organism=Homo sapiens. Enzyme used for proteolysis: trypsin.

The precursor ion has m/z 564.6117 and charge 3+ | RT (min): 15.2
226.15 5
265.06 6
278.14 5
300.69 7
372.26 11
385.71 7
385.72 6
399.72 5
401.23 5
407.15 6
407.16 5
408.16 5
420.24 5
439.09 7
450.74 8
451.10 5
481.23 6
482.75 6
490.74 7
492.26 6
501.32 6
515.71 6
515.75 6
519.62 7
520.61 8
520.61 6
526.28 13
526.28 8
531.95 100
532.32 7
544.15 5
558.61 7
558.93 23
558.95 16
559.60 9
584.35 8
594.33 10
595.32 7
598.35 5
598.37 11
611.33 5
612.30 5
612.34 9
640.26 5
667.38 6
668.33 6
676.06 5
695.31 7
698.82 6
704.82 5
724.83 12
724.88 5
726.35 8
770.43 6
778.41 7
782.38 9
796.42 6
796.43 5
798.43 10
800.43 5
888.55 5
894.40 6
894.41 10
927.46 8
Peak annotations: 226.15 is y2-H2O, 265.06 is internal S[Phospho]P, 372.26 is y3, 399.72 is b6(2+), 531.95 is precursor-H3PO4(3+), 558.93 is precursor-NH3(3+), 584.35 is a5, 594.33 is b5-H2O, 595.32 is b5-NH3, 598.35 is y5, 612.34 is b5, 667.38 is y6-H3PO4, 695.31 is y11-H2O(2+), 724.83 is b11(2+), 770.43 is a6, 796.42 is y7-H3PO4, 798.43 is b6, 894.40 is y7, 927.46 is b7
Peptide matches:
- KRPETWES[Phospho]PEKPK | confident, 99%
Calculated mass: 1690.8080 Da; Share of listed intensity explained: 45%; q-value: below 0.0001; Taxon: Homo sapiens; Observed mass: 1690.813 Da